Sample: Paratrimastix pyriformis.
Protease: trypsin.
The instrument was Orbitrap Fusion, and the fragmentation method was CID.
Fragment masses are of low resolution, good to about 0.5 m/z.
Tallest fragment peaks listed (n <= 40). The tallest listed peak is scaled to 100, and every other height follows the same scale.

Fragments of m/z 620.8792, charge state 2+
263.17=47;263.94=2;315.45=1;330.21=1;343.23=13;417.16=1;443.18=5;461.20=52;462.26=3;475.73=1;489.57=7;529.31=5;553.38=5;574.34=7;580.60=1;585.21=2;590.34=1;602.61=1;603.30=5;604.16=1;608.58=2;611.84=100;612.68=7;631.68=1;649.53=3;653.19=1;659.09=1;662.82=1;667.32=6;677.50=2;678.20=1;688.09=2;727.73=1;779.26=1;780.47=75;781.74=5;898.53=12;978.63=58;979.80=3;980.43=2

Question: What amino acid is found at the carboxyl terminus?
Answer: Phenylalanine (F)

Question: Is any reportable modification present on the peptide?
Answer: Yes, the peptide has a TMT 6/10/11-plex tag on the N-terminus.

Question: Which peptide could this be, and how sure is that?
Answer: (tmt)-IPLNLPTPF (99%)

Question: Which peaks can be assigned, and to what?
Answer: {"263.17": "y2", "461.20": "y4", "574.34": "y5", "898.53": "y8", "343.23": "b1", "553.38": "b3", "667.32": "b4", "780.47": "b5", "978.63": "b7", "443.18": "y4-H2O", "649.53": "b4-H2O", "611.84": "precursor-H2O^2", "462.26": "y4 13C", "979.80": "b7 13C"}